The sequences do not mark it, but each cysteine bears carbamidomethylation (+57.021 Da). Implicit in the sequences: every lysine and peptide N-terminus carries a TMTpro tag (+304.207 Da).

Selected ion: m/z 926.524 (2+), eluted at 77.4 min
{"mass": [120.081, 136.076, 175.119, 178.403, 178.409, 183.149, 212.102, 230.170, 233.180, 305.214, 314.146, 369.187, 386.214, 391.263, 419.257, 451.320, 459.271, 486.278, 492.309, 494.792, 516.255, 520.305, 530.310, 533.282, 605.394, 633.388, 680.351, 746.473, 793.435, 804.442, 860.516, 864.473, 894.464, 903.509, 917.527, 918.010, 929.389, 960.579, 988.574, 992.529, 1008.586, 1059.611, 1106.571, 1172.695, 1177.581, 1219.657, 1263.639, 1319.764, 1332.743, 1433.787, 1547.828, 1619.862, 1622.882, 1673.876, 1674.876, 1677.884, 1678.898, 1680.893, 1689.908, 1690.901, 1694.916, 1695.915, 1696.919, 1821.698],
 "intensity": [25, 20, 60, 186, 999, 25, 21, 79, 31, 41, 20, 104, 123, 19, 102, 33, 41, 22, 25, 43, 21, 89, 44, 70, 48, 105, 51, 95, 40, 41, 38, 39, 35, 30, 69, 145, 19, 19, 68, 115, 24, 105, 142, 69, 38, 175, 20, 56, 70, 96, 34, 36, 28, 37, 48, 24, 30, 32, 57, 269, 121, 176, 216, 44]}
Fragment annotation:
120.08 immonium F
175.12 y1
212.10 PN internal
305.21 tag ion
314.15 NGAA internal
369.19 y3-17
386.21 y3
391.26 a1
419.26 b1
492.31 a2
516.26 y4-17
520.31 b2
533.28 y4
605.39 a3
633.39 b3
680.35 y5
746.47 b4
793.44 y6
860.52 b5
864.47 y7
918.01 precursor-17^2+
960.58 a7
988.57 b7
992.53 y9
1059.61 b8
1106.57 y10
1172.70 b9
1219.66 y11
1319.76 b10
1332.74 y12
1433.79 y13
ID: NTLLNGAAIFFPNR
ID confidence: 0.99
Mods: only the fixed ones | Share of listed intensity explained: 43% | Bonds covered: 11 of 13 | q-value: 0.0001 | From protein: Zinc finger ZZ-type and EF-hand domain-containing protein 1 (ZZEF1, O43149) | Precursor neutral mass: 1851.033 Da | Residues the ladder does not order: G6-A7, P12-N13

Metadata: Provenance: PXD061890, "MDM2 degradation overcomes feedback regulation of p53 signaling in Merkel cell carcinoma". In terms of species, the sample is from Homo sapiens. Cleaved with trypsin. For these measurements the instrument was Orbitrap Fusion Lumos and fragmentation was done by HCD.